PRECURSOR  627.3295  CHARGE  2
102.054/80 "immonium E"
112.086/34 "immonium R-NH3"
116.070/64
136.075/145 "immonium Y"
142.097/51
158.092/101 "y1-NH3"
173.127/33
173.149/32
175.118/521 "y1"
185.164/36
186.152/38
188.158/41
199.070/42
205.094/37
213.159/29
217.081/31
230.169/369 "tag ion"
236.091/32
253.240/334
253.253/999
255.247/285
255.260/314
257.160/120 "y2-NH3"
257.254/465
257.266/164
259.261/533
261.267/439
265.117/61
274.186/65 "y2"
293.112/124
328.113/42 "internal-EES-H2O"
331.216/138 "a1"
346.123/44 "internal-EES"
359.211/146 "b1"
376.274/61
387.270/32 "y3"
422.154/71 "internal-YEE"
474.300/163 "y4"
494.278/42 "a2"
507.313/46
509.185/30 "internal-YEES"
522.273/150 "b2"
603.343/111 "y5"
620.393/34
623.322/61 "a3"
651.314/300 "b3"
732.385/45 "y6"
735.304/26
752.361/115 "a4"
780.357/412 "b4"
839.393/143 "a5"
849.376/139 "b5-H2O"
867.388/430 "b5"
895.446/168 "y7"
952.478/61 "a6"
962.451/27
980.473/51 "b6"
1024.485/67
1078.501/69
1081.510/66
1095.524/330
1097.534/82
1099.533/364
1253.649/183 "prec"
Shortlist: {"(tmt)-EYEESLVR": 0.99}
Chemical formula: C52[13C]4H89N12[15N]O19; Mass error: -4.6 ppm; Share of listed intensity explained: 46%; Bonds covered: 7 of 7; Neutral mass: 1252.644 Da; Order not fixed by the main ion series: none

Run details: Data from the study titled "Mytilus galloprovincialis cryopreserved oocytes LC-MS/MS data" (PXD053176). Organism of origin: Mytilus galloprovincialis. Recorded for this sample: material: oocytes; multiplexed conditions: seawater control, DMSO 1.5 M, ethylene glycol 1.5 M, each cryoprotectant with flash freezing or monitored slow freezing; fraction: 1. Digestion was done with trypsin. Note that the instrument was LTQ Orbitrap Elite.